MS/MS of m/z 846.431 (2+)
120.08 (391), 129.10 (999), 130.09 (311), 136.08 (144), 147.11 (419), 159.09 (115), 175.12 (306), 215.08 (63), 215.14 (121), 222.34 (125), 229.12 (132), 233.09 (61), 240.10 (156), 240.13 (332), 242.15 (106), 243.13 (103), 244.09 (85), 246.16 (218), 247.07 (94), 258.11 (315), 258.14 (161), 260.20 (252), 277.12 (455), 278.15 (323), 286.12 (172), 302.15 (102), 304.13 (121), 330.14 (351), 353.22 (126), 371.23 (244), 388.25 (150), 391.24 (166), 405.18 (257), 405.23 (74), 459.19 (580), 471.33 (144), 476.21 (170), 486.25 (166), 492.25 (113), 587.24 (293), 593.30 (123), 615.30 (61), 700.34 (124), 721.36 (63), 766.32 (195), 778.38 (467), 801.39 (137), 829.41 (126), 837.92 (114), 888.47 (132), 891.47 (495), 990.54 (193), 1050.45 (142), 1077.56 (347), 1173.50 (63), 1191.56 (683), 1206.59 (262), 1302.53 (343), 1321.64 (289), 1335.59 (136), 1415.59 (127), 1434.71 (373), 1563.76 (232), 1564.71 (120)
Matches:
1. KELDESVLGQTGPYR 99%
PTMs: none; Calculated mass: 1690.8526 Da; Matched intensity: 33%; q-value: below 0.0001; Taxon: Mus musculus; Precursor neutral mass: 1690.847 Da; Order not fixed by the main ion series: G12-Y14
Annotated peaks: y1 at 175.12; y4 at 492.25; y5 at 593.30; y6 at 721.36; y7 at 778.38; y8 at 891.47; y9 at 990.54; y10 at 1077.56; y11 at 1206.59; y12 at 1321.64; y13 at 1434.71; y14 at 1563.76; b2 at 258.14; b3 at 371.23; b4 at 486.25; b5 at 615.30; b7 at 801.39; b2-H2O at 240.13; b3-H2O at 353.22; parent-NH3++ at 837.92; Y immonium at 136.08

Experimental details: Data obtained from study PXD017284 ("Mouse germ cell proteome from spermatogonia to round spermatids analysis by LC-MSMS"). Source organism: Mus musculus. Experimental condition: material: male germ cells; fraction: fraction 1. enzyme=trypsin. Spectra were recorded on Q Exactive HF using HCD fragmentation.